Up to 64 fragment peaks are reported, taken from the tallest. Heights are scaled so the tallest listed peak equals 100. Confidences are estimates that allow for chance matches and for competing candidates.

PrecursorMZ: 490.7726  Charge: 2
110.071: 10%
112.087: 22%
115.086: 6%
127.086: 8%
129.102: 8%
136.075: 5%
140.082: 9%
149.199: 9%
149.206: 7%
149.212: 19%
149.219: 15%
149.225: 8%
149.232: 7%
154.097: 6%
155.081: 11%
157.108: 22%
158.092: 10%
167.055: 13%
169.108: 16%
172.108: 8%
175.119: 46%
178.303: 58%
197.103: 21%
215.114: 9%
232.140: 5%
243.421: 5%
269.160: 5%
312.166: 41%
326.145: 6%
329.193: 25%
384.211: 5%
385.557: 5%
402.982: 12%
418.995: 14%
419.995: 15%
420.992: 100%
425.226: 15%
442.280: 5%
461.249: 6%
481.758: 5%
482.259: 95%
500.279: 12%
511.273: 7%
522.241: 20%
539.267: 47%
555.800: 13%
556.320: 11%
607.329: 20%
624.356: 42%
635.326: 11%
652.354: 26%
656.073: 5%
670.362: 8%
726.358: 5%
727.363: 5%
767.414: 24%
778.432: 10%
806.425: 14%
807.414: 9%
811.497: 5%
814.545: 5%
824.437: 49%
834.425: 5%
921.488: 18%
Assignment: RGPNNLPGR [0.99]
Formula: C40H69N17O12
Error: -0.5 ppm
Cleavages seen: 8 of 8
Protein: Uncharacterized protein (D2DT20)
Residues: 10-18
Ions assigned: 175.119 is y1 +R | 232.140 is y2 +G | 329.193 is y3 +P | 442.280 is y4 +L | 556.320 is y5 +N | 670.362 is y6 +N | 767.414 is y7 +P | 384.211 is y7^2 | 824.437 is y8 +G | 425.226 is b4 | 539.267 is b5 +N | 652.354 is b6 +L | 806.425 is b8 +PG | 157.108 is y1-H2O | 158.092 is y1-NH3 | 215.114 is y2-NH3 | 312.166 is y3-NH3 | 807.414 is y8-NH3 | 197.103 is b2-NH3 | 522.241 is b5-NH3 | 635.326 is b6-NH3 | 511.273 is a5 | 624.356 is a6 | 778.432 is a8 | 482.259 is parent-NH3^2 | 127.086 is internal GP-CO | 155.081 is internal GP | 326.145 is internal PNN | 112.087 is immonium R-NH3

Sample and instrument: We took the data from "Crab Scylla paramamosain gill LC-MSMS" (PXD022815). Taxonomy: Scylla paramamosain. The sample was digested using trypsin. Fragmentation was carried out by HCD, with Orbitrap Fusion Lumos as the instrument.